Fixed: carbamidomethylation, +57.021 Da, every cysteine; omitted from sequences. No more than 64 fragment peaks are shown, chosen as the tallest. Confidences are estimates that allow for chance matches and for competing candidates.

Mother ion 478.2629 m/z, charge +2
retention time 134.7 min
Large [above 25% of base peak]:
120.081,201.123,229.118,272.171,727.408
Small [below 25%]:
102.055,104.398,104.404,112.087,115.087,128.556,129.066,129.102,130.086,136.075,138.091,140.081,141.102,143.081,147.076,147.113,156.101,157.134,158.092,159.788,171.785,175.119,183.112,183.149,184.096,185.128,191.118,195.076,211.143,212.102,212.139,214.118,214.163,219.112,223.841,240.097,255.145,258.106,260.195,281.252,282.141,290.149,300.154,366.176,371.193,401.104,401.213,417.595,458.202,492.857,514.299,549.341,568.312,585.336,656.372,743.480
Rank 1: DLAAALEPR
Certainty: confident, 99%
Mods: none
Residues whose order the peaks leave open: D1-L2
Fragment matches: {"102.055": "Imm-E", "112.087": "Imm-R-NH3", "115.087": "int(AA-CO)", "143.081": "int(AA)", "157.134": "int(LA-CO)", "158.092": "y1-NH3", "175.119": "y1", "185.128": "int(LA)", "201.123": "a2", "214.118": "int(AAA)", "229.118": "b2", "255.145": "y2-NH3", "272.171": "y2", "282.141": "b3-H2O", "300.154": "b3", "371.193": "b4", "401.213": "y3", "514.299": "y4", "568.312": "y5-NH3", "585.336": "y5", "656.372": "y6", "727.408": "y7"}

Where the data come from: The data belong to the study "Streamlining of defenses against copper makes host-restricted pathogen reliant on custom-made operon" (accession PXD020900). Taxonomy: Bordetella bronchiseptica. Recorded for this sample: material: cells; medium: Stainer-Scholte medium. Protein cleavage by trypsin. Spectrometer: Q Exactive.